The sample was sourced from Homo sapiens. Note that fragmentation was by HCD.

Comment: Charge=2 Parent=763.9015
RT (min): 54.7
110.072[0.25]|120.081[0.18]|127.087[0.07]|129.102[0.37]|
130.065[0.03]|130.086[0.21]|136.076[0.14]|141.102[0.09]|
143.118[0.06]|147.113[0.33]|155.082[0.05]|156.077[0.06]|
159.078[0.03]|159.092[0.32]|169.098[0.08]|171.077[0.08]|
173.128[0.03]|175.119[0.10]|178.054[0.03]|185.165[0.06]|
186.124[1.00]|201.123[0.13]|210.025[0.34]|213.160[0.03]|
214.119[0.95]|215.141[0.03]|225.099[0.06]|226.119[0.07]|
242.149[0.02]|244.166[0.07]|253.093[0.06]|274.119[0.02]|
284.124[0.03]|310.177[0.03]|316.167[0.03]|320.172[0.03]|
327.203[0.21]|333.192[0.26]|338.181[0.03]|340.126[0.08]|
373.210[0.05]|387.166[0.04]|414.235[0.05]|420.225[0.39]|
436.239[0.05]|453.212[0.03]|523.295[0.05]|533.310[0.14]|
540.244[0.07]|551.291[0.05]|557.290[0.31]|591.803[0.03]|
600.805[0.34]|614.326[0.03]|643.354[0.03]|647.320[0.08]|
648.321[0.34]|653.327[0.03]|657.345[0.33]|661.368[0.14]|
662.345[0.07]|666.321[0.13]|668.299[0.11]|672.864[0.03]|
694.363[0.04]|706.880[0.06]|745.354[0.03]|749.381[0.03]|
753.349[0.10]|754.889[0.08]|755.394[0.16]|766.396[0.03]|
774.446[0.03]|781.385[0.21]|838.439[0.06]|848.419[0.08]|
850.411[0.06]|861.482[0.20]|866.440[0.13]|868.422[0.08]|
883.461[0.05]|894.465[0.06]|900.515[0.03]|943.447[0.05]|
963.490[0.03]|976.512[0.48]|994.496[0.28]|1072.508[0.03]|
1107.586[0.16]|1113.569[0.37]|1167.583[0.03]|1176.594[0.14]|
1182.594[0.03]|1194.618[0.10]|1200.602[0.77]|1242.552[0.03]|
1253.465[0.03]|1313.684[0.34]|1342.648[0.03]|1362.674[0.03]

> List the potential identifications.
NVISHDSIQISWK
Conf.: 99%

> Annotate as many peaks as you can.
110.072: imm H, 129.102: y(1)-H2O, 130.086: y(1)-NH3, 147.113: y(1), 159.092: imm W, 173.128: int(IS-CO), 185.165: int(VI-CO), 186.124: a(2), 201.123: int(IS), 213.160: int(VI), 214.119: b(2), 225.099: int(SH), 242.149: int(IQ), 253.093: int(HD), 274.119: int(SW), 310.177: b(3)-NH3, 316.167: y(2)-NH3, 320.172: int(ISH-H2O), 327.203: b(3), 333.192: y(2), 338.181: int(ISH), 340.126: int(SHD), 414.235: b(4), 420.225: y(3), 453.212: int(ISHD), 523.295: a(5), 533.310: y(4), 551.291: b(5), 557.290: y(9)^2, 591.803: y(10)-H2O^2, 600.805: y(10)^2, 643.354: y(5)-H2O, 657.345: y(11)^2, 661.368: y(5), 666.321: b(6), 706.880: y(12)^2, 753.349: b(7), 754.889: p-H2O^2, 755.394: p-NH3^2, 774.446: y(6), 838.439: a(8), 848.419: b(8)-H2O, 861.482: y(7), 866.440: b(8), 976.512: y(8), 994.496: b(9), 1107.586: b(10), 1113.569: y(9), 1176.594: b(11)-H2O, 1182.594: y(10)-H2O, 1194.618: b(11), 1200.602: y(10), 1313.684: y(11), 1362.674: b(12)-H2O